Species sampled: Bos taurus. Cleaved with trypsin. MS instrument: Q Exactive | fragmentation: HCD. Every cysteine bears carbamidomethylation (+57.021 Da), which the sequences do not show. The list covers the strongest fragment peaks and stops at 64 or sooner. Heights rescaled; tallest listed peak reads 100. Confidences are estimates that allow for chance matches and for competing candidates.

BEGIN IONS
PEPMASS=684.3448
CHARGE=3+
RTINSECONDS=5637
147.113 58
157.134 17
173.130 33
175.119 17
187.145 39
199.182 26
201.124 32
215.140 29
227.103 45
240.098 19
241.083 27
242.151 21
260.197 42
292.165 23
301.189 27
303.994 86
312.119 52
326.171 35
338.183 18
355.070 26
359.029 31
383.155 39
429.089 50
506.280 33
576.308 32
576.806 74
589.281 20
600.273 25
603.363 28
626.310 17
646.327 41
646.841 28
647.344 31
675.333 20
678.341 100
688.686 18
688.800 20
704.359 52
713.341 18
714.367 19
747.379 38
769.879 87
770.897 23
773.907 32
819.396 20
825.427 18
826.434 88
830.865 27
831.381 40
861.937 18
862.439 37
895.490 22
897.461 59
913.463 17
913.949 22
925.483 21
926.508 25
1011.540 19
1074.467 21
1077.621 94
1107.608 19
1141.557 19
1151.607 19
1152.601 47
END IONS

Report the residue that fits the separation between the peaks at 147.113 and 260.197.
Subtraction gives 113.084, which matches the residue mass of leucine or isoleucine (L/I) (113.084).

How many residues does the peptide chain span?
The peptide has 17 residues.

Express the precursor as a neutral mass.
From (m/z − 1.00728) × 3 we get 2050.013 Da.

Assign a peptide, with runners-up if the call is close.
QEAAIMDYNRDIEEILK, 0.99

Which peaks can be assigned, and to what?
147.113 [y1], 187.145 [y3^2+], 240.098 [b2-H2O], 241.083 [b2-NH3], 260.197 [y2], 312.119 [b3-NH3], 383.155 [b4-NH3], 646.841 [y10^2+], 647.344 [y10^2+ iso1], 678.341 [precursor-H2O^3+], 704.359 [y11^2+], 769.879 [y12^2+], 826.434 [y13^2+], 830.865 [b14-H2O^2+], 861.937 [y14^2+], 897.461 [y15^2+]

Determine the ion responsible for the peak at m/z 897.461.
The identity of the m/z 897.461 peak is y15^2+: the last 15 residues (AAIMDYNRDIEEILK), charge 2+.